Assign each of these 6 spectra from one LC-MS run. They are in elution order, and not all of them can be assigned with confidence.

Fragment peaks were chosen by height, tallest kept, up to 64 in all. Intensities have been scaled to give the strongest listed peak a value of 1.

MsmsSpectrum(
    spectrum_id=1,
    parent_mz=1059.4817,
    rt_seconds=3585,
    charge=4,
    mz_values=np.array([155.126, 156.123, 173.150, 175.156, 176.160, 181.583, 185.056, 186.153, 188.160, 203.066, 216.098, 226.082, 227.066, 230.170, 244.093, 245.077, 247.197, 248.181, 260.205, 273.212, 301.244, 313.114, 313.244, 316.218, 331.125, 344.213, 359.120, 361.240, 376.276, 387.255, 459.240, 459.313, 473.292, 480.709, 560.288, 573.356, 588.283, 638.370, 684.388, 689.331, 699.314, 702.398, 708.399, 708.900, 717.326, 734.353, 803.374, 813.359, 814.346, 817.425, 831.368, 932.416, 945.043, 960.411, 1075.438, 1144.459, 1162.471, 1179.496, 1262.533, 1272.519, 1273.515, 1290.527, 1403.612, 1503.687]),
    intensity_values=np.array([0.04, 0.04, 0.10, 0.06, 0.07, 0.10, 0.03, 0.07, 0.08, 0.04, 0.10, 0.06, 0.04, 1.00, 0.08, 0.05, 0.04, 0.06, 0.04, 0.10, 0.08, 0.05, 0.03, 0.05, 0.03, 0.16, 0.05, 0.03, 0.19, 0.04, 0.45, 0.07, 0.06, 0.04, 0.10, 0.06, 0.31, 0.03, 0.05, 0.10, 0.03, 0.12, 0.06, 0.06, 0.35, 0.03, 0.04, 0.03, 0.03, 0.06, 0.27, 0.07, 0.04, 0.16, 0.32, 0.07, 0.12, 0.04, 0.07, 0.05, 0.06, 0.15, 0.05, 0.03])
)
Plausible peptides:
* [+229.1629]-NDEENEDSQLVTNEGS[+79.9663]DK[+229.1629]DAS[+79.9663]TK[+229.1629]DENM[+15.9949]K[+229.1629] (0.20)
* [+229.1629]-NDEENEDSQLVT[+79.9663]NEGS[+79.9663]DK[+229.1629]DASTK[+229.1629]DENM[+15.9949]K[+229.1629] (0.20)
* [+229.1629]-NDEENEDSQLVT[+79.9663]NEGSDK[+229.1629]DAS[+79.9663]TK[+229.1629]DENM[+15.9949]K[+229.1629] (0.15)
* [+229.1629]-NDEENEDSQLVTNEGS[+79.9663]DK[+229.1629]DAST[+79.9663]K[+229.1629]DENM[+15.9949]K[+229.1629] (0.15)
Same sequence; the site is what is uncertain.
Peak identities (top candidate): 230.170 is intact tag; 459.240 is b2; 717.326 is b4; 1075.438 is b7; 588.283 is b3; 831.368 is b5; 376.276 is y1; 960.411 is b6; 344.213 is b1; 1290.527 is b9; 1162.471 is b8; 702.398 is y4-64; 689.331 is a4; 216.098 is int SQ; 560.288 is a3; 244.093 is int EN; 1262.533 is a9; 932.416 is a6; 1144.459 is b8-18; 459.313 is y2-64; 573.356 is y3-64; 226.082 is int EN-18; 1273.515 is b9-18 iso1; 473.292 is int DK[+229.1629]; 817.425 is y5-64; 1403.612 is b10; 1272.519 is b9-18; 316.218 is a1; 313.114 is int DSQ-18; 245.077 is int DE; 359.120 is int NED; 227.066 is int DE-18; 203.066 is int DS; 803.374 is a5; 185.056 is int DS-18; 331.125 is int DSQ; 699.314 is b4-18; 814.346 is b5-17; 813.359 is b5-18

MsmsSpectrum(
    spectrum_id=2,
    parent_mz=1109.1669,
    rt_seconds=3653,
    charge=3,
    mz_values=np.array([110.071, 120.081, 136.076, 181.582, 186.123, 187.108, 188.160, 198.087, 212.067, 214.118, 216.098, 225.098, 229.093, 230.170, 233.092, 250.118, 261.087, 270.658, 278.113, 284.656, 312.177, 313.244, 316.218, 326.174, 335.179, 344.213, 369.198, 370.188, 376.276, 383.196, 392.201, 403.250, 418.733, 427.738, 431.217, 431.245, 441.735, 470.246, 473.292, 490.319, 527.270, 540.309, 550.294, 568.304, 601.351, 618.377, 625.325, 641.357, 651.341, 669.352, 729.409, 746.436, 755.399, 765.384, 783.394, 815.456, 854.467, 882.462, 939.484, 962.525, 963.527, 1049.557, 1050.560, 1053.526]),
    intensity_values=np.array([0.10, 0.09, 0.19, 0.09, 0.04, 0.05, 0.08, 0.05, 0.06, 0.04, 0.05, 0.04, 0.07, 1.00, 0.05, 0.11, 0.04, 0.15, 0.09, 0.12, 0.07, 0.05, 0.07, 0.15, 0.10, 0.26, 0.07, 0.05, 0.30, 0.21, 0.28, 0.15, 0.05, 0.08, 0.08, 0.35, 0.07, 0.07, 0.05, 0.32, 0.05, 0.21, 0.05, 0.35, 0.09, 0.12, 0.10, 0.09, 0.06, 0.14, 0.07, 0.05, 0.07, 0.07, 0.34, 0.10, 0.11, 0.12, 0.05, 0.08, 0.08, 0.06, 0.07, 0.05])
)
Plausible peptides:
* [+229.1629]-NSHTNVGNNNYDVNYDQSFS[+79.9663]QQNK[+229.1629] (0.95)
Peak identities: 230.170 is intact tag; 431.245 is b2; 568.304 is b3; 783.394 is b5; 490.319 is y2; 376.276 is y1; 392.201 is b5(2+); 344.213 is b1; 383.196 is b5-18(2+); 540.309 is a3; 136.076 is Y immonium; 403.250 is a2; 326.174 is b4-18(2+); 669.352 is b4; 882.462 is b6; 284.656 is b3(2+); 618.377 is y3; 250.118 is int NY-28; 854.467 is a6; 335.179 is b4(2+); 110.071 is H immonium; 815.456 is y5-98; 641.357 is a4; 601.351 is y3-17; 278.113 is int NY; 120.081 is F immonium; 963.527 is y6-98 iso1; 962.525 is y6-98; 755.399 is a5; 441.735 is b6(2+); 765.384 is b5-18; 1050.560 is y7-98 iso1; 316.218 is a1; 729.409 is y4-17; 229.093 is int NN; 470.246 is b7(2+); 651.341 is b4-18; 1049.557 is y7-98; 746.436 is y4; 473.292 is y2-17; 527.270 is b8(2+); 939.484 is b7; 198.087 is int TN-18; 216.098 is int TN; 550.294 is b3-18; 1053.526 is b8; 186.123 is int NV-28; 225.098 is int SH; 214.118 is int NV

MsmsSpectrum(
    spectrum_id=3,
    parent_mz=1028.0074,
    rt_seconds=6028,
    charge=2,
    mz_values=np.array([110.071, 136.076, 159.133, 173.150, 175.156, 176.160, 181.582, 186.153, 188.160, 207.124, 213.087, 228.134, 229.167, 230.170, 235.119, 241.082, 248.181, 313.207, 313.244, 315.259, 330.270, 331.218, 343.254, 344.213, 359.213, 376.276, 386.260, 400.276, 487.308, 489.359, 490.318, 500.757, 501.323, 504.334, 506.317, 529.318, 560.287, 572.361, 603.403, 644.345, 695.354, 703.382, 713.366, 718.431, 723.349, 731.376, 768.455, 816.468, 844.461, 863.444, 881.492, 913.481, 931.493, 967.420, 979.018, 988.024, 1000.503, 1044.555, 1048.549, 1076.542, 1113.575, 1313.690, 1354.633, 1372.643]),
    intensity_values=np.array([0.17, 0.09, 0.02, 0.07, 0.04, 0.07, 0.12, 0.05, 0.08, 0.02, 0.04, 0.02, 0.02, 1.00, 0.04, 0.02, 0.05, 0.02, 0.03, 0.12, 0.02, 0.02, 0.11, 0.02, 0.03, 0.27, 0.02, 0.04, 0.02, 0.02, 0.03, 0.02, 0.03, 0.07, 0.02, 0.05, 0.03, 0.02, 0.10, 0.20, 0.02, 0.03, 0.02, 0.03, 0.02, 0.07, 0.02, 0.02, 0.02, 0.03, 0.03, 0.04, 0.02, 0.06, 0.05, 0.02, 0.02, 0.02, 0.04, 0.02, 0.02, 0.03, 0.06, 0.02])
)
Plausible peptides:
* [+229.1629]-IGEDSIS[+79.9663]YYDVQK[+229.1629] (0.99)
Peak identities: 230.170 is intact tag; 376.276 is y1; 644.345 is b4; 315.259 is a1; 343.254 is b1; 603.403 is y3; 136.076 is Y immonium; 731.376 is b5; 504.334 is y2; 1354.633 is b10-98; 979.018 is precursor-98(2+); 529.318 is b3; 913.481 is b7-98; 400.276 is b2; 718.431 is y4; 501.323 is a3; 1313.690 is y9-98; 881.492 is y5; 703.382 is a5; 1076.542 is b8-98; 816.468 is a6; 1113.575 is y7-98; 844.461 is b6; 487.308 is y2-17; 1044.555 is y6; 713.366 is b5-18

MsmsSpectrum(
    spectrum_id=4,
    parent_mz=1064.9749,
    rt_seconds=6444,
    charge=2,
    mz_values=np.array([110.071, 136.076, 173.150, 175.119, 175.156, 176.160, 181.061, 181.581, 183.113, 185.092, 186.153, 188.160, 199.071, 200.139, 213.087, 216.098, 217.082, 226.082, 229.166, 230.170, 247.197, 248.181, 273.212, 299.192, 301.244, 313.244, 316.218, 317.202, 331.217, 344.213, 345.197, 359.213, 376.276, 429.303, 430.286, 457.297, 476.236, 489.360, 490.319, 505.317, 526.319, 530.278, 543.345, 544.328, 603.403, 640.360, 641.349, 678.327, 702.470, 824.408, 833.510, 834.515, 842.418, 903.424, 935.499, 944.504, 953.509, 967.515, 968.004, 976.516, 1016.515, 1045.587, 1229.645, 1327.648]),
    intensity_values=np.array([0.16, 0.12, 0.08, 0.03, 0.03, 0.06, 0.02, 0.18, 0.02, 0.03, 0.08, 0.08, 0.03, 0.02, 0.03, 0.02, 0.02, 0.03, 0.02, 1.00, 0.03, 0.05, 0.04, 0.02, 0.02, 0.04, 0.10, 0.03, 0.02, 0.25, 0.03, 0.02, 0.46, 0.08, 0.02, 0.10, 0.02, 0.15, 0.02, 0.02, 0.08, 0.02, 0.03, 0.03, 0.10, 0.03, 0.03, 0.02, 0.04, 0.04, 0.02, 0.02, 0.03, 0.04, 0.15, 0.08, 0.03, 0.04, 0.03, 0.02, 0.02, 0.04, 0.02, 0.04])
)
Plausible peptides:
* [+229.1629]-NIS[+79.9663]NS[+79.9663]DM[+15.9949]EMVNLK[+229.1629] (0.95)
Peak identities: 230.170 is intact tag; 376.276 is y1; 344.213 is b1; 489.360 is y2; 316.218 is a1; 603.403 is y3; 457.297 is b2; 429.303 is a2; 526.319 is b3-98; 1045.587 is y7-64; 702.470 is y4; 640.360 is b4-98; 834.515 is y5 iso1; 833.510 is y5

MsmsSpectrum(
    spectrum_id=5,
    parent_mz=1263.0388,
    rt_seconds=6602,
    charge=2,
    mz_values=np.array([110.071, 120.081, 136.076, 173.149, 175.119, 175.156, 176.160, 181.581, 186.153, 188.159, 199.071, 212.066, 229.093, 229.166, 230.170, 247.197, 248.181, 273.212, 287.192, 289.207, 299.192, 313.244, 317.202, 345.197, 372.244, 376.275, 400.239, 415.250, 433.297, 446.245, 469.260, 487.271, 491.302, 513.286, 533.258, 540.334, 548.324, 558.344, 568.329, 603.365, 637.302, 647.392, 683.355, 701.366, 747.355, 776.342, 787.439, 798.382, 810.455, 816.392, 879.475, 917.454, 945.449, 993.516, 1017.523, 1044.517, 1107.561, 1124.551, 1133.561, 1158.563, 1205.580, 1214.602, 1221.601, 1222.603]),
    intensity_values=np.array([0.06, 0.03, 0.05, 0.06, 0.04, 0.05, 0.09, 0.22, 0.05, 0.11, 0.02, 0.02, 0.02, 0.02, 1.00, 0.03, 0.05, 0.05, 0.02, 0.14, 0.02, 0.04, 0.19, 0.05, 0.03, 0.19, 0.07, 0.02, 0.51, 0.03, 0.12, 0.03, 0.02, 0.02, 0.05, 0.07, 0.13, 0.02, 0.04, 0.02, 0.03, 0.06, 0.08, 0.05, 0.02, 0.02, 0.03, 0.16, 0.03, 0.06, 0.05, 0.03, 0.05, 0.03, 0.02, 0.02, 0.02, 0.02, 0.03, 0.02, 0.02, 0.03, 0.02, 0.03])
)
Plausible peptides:
* [+229.1629]-SM[+15.9949]S[+79.9663]VDDFVNNNS[+79.9663]YVDGK[+229.1629] (0.85)
* [+229.1629]-S[+79.9663]M[+15.9949]SVDDFVNNNS[+79.9663]YVDGK[+229.1629] (0.10)
Same sequence; the site is what is uncertain.
Peak identities (top candidate): 230.170 is intact tag; 433.297 is y2; 376.275 is y1; 317.202 is b1; 289.207 is a1; 548.324 is y3; 400.239 is b2-64; 647.392 is y4; 136.076 is Y immonium; 879.475 is y6-98; 533.258 is b3-98; 810.455 is y5; 120.081 is F immonium; 1222.603 is y9-98 iso1; 993.516 is y7-98; 1221.601 is y9-98; 1107.561 is y8-98; 747.355 is b5-98

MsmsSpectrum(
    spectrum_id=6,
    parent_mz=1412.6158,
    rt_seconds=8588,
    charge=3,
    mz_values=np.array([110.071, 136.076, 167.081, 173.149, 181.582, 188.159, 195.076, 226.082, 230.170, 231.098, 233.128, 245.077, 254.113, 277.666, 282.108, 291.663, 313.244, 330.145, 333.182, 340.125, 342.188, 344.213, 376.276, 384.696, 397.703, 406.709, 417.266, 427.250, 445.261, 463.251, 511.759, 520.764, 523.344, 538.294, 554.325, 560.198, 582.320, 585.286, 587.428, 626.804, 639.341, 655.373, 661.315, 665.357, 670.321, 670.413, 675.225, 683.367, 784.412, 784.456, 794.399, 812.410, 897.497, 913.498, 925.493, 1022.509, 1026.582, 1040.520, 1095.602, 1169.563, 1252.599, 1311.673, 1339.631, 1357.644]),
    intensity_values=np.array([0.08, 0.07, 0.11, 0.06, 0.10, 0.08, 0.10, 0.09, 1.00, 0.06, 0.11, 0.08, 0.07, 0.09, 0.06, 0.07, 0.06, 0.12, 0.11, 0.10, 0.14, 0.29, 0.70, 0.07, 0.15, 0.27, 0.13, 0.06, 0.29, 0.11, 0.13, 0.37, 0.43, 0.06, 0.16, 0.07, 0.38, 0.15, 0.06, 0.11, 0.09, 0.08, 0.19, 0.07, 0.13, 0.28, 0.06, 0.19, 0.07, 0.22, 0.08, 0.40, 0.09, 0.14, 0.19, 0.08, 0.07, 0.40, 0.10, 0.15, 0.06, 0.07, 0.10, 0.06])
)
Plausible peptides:
* [+229.1629]-NTHTELDET[+79.9663]SIQNNLDSPYDDDSES[+79.9663]LENFFK[+229.1629] (0.50)
* [+229.1629]-NTHTELDETSIQNNLDS[+79.9663]PYDDDSES[+79.9663]LENFFK[+229.1629] (0.20)
* [+229.1629]-NTHTELDETS[+79.9663]IQNNLDSPYDDDSES[+79.9663]LENFFK[+229.1629] (0.05)
* [+229.1629]-NTHTELDET[+79.9663]SIQNNLDSPYDDDS[+79.9663]ESLENFFK[+229.1629] (0.05)
Same sequence; the site is what is uncertain.
Peak identities (top candidate): 230.170 is intact tag; 376.276 is y1; 523.344 is y2; 812.410 is b5; 1040.520 is b7; 582.320 is b3; 520.764 is b7(2+); 445.261 is b2; 344.213 is b1; 670.413 is y3; 406.709 is b5(2+); 784.456 is y4; 683.367 is b4; 925.493 is b6; 554.325 is a3; 585.286 is b8(2+); 397.703 is b5-18(2+); 1169.563 is b8; 913.498 is y5; 342.188 is b4(2+); 417.266 is a2; 670.321 is b10-98(2+); 511.759 is b7-18(2+); 333.182 is b4-18(2+); 626.804 is b9-98(2+); 463.251 is b6(2+); 1095.602 is y7-98; 1339.631 is b10-98; 897.497 is a6; 110.071 is H immonium; 1022.509 is b7-18; 655.373 is a4; 794.399 is b5-18; 245.077 is int DE; 784.412 is a5; 1026.582 is y6; 665.357 is b4-18; 291.663 is b3(2+); 1311.673 is y9-98; 136.076 is Y immonium; 1252.599 is b9-98; 231.098 is int TE; 427.250 is b2-18

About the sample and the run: Taxon: Plasmodium falciparum 3D7. Recorded for this sample: strain: 3D7 DiCre PP7-HA:loxP; material: schizonts (saponin-lysed parasite pellet); medium: RPMI 1640 with Albumax II in human erythrocytes; extract: SMOAC phosphopeptide enrichment, basic reversed-phase fractionation; tmt channels: vehicle (DMSO) vs rapamycin-induced PP7 disruption, 5 each; fraction: fraction 4. The enzyme used for digestion was trypsin. The spectra come from Orbitrap Eclipse, and fragmentation was by HCD.